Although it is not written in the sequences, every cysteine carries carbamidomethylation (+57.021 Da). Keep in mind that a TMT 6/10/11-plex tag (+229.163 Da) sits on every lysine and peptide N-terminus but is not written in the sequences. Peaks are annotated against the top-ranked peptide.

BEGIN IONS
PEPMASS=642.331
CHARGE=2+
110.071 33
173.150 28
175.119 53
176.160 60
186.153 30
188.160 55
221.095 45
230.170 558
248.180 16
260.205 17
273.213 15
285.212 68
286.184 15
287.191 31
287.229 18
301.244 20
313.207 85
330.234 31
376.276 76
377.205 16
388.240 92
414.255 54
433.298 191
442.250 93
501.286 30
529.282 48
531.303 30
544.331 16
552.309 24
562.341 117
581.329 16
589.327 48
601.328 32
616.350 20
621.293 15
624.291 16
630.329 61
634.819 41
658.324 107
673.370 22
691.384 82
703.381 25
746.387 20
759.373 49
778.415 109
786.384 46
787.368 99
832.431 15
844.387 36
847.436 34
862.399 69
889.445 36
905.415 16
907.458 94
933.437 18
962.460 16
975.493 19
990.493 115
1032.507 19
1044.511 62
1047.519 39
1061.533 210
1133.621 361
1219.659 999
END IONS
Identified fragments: 376.276 y1 +K | 433.298 y2 +G | 562.341 y3 +E | 691.384 y4 +E | 778.415 y5 +S | 907.458 y6 +E | 377.205 b1 +M[+15.9949] | 544.331 y3-H2O | 673.370 y4-H2O | 889.445 y6-H2O | 442.250 b2-CH4SO | 529.282 b3-CH4SO | 658.324 b4-CH4SO | 787.368 b5-CH4SO | 844.387 b6-CH4SO | 230.170 tag ion
Best candidate: M[+15.9949]ESEEGK, probability 0.99
Mods: oxidation on M1; Formula: C47[13C]8H92N10[15N]2O20S; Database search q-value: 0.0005; Organism: Homo sapiens; Precursor neutral mass: 1282.647 Da; Order taken from the database: none

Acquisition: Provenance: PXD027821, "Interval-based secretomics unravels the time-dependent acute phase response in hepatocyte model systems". Origin (species): Homo sapiens. The study measures time-resolved protein secretion of the hepatocyte cell lines HepG2 and HepaRG after acute-phase stimulation with IL1b or IL6, using short serum-free collection windows over several days. It also tests ADAM and matrix metalloprotease inhibitors, such as TAPI-0, for their effect on cell surface shedding. Samples were multiplexed with TMT labels. Experimental condition: material: secretome (cell culture supernatant). The protein sample was treated with trypsin for digestion. These spectra were measured on Q Exactive.